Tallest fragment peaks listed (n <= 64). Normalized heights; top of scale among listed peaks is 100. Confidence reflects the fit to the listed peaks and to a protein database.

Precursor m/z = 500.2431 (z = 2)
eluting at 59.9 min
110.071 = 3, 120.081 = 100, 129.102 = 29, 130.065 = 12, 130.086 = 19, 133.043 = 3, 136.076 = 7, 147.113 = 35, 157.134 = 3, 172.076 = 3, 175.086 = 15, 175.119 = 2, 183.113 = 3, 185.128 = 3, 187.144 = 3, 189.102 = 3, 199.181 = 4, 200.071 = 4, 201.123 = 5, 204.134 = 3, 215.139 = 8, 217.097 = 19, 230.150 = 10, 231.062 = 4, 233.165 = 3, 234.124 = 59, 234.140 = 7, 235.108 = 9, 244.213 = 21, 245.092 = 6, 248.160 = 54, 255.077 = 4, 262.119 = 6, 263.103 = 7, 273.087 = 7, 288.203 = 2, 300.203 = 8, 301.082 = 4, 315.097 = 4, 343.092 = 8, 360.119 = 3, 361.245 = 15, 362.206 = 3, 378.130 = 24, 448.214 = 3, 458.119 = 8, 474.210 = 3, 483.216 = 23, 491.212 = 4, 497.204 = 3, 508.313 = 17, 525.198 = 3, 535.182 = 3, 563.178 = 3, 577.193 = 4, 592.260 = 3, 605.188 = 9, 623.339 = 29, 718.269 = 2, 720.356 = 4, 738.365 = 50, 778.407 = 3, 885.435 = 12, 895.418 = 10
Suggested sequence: NFDDFITK - 99%
Mods: none; Formula: C46H66N10O15; Backbone bonds with an ion: 7 of 7; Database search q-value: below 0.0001
What each peak is:
120.08 Imm-F
234.12 a2
248.16 y2
738.37 y6
147.11 y1
129.10 y1-H2O
623.34 y5
378.13 internal FDD
130.09 y1-NH3
508.31 y4
361.25 y3
885.44 y7
230.15 y2-H2O
235.11 internal FD-CO
215.14 internal IT
263.10 internal FD
262.12 b2
245.09 b2-NH3
231.06 internal DD
720.36 y6-H2O
491.21 internal DDFI
525.20 internal FDDF
360.12 b3-NH3
187.14 internal IT-CO
362.21 internal FIT

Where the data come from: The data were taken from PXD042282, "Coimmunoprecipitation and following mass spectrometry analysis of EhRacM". Species of origin: Entamoeba histolytica HM-1:IMSS. The sample: strain: HM-1:IMSS; material: trophozoites; genotype: empty vector (pEhEx-HA mock); treatment: DSP crosslinking; medium: BIS medium; extract: anti-HA co-immunoprecipitation eluate. Digestion was done with trypsin. The measurements were made on Orbitrap Fusion Lumos.